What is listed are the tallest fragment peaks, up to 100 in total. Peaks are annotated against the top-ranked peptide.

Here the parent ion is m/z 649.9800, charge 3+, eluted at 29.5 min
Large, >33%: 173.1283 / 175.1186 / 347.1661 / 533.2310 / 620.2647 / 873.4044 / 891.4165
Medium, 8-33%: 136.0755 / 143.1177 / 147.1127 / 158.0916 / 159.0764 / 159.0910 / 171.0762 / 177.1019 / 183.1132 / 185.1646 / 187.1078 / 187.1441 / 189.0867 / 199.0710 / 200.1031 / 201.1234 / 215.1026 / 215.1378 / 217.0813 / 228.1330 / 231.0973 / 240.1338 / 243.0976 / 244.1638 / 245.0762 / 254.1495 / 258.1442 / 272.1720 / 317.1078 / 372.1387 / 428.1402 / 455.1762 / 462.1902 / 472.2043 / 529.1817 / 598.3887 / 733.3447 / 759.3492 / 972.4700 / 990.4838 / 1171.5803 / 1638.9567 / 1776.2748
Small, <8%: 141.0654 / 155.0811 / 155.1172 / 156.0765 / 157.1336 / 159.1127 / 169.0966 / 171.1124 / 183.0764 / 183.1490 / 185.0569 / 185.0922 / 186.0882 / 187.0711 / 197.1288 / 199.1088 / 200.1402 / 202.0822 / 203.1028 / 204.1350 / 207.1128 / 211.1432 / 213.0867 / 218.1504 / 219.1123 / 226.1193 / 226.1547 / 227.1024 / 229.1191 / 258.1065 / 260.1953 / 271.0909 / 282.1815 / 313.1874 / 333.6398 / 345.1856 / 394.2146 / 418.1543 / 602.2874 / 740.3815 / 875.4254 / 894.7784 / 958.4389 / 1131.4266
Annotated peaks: y1 at 175.1186; y3 at 347.1661; y4 at 462.1902; y5 at 533.2310; y6 at 620.2647; y7 at 733.3447; y9 at 891.4165; y10 at 990.4838; b2 at 201.1234; b7 at 759.3492; b9 at 958.4389; y1-NH3 at 158.0916; y9-H2O at 873.4044; y10-H2O at 972.4700; y12-H2O at 1171.5803; b2-H2O at 183.1132; a2 at 173.1283; int. GT-H2O at 141.0654; int. GT at 159.0764; int. TS-H2O at 171.0762; int. AN(deam) at 187.0711; int. TI-CO at 187.1441; int. TS at 189.0867; int. TI-H2O at 197.1288; int. AQ at 200.1031; int. QV-CO at 200.1402; int. SN at 202.0822; int. TI at 215.1378; int. DE-CO at 217.0813; int. QV at 228.1330; int. VGT-H2O at 240.1338; int. DE at 245.0762; int. VGT at 258.1442; int. IAQ at 313.1874; int. SND at 317.1078; int. TSND at 418.1543; int. NDEI at 472.2043
Candidate: VTSNDEIAQVGTISAN(deam)GDR, very strong
Modified residues: deamidation on N16
Calculated monoisotopic mass: 1946.9181 Da
Mass error: +0.0 ppm
Share of listed intensity explained: 62%
Source protein: Chaperonin GroEL (groL, A0A3G8M9V8)
Location: 138-156

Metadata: Conditions of this sample: organism: bioreactor microbial community (Methylocystis, Pseudoxanthomonas, Meiothermus); treatment: methane with selenate as electron acceptor. Enzyme: trypsin. Spectra from Q Exactive Plus, fragmentation method HCD.